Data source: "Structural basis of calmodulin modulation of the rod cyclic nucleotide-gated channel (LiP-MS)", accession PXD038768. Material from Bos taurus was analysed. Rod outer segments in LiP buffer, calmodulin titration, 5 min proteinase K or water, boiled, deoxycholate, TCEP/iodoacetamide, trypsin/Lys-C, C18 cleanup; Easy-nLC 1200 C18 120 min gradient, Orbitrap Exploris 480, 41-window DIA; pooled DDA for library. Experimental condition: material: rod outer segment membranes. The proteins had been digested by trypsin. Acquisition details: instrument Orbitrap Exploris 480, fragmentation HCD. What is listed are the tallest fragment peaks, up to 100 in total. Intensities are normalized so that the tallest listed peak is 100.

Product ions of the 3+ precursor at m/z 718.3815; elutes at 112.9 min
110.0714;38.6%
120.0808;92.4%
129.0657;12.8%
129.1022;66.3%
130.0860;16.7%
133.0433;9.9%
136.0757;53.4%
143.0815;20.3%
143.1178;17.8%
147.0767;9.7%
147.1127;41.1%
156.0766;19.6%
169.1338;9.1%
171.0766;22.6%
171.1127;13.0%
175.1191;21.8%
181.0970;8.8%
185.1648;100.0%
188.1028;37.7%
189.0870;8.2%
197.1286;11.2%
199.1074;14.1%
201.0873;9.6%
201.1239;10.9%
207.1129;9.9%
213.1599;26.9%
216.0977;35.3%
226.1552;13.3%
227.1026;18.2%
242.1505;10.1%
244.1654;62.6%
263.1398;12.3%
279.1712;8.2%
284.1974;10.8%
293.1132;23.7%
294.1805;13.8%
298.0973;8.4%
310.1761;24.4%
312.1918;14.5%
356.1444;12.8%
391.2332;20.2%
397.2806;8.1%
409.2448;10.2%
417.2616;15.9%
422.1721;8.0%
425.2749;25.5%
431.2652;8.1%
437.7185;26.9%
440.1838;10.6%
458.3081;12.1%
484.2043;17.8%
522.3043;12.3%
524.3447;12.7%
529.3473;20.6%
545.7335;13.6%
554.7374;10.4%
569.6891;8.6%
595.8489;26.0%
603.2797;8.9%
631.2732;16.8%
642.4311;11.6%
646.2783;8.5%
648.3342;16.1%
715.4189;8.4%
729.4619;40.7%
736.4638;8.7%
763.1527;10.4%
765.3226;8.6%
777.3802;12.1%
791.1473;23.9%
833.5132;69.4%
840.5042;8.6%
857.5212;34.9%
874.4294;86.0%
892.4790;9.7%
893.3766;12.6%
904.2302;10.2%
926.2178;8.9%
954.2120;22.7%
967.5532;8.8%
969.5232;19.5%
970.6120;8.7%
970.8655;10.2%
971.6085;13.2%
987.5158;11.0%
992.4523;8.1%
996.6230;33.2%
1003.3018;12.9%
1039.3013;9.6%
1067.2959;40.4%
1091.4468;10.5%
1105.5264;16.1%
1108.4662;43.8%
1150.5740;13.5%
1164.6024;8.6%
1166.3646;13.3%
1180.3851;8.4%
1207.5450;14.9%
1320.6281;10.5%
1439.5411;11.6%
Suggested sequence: NTGAGDRFSSDVLPTLLVYK
ID confidence: high, 90%
Other candidates: none
Molecular formula: C96H153N25O31; Error: +2.9 ppm; Intensity explained: 35%; Bonds covered: 8 of 19; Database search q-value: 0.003; Protein's organism: Bos taurus; Precursor neutral mass: 2152.123 Da; Order not shown by the fragments: N1-T2, G3-D11, T15-L17
Assignments: 120.0808 -> imm. F, 129.1022 -> y1-H2O, 130.0860 -> y1-NH3, 136.0757 -> imm. Y, 147.0767 -> y2-NH3(2+), 147.1127 -> y1, 188.1028 -> a2, 216.0977 -> b2, 294.1805 -> int. LPT-H2O, 310.1761 -> y2, 312.1918 -> int. LPT, 391.2332 -> y3-H2O, 409.2448 -> y3, 417.2616 -> y7(2+), 425.2749 -> int. LPTL, 524.3447 -> int. PTLLV, 545.7335 -> b11-H2O(2+), 554.7374 -> b11(2+), 736.4638 -> y6, 833.5132 -> y7, 969.5232 -> y18(2+), 1091.4468 -> b11-NH3, 1108.4662 -> b11, 1207.5450 -> b12, 1320.6281 -> b13